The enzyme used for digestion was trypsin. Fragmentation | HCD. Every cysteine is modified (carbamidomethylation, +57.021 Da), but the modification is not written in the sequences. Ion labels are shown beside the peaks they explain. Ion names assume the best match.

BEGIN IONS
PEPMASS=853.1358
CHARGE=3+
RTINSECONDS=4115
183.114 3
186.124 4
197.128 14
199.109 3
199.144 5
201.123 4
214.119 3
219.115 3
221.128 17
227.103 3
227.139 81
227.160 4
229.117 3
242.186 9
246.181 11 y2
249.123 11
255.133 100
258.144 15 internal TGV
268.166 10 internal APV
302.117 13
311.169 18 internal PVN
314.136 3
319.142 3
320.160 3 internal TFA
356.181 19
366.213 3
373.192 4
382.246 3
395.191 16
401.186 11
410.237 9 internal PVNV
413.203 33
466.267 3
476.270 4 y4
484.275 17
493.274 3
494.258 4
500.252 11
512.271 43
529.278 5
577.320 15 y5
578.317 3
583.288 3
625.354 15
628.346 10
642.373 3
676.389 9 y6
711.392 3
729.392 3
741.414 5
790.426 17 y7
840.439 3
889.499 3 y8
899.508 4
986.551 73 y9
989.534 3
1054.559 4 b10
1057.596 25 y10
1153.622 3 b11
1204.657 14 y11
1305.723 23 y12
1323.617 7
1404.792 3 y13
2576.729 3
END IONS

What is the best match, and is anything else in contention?
  [+42.0106]-VETGVLKPGMVVTFAPVNVTTEVK (99%)

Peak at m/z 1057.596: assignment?
At m/z 1057.596: y10, corresponding to the last 10 residues (APVNVTTEVK), charge 1+.

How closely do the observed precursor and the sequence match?
The mass error is -0.7 ppm, as the calculated m/z is 853.1364.

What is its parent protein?
Elongation factor 1-alpha 1 (EEF1A1, P68104), residues 267 to 290; number of other genes with the same peptide: 1.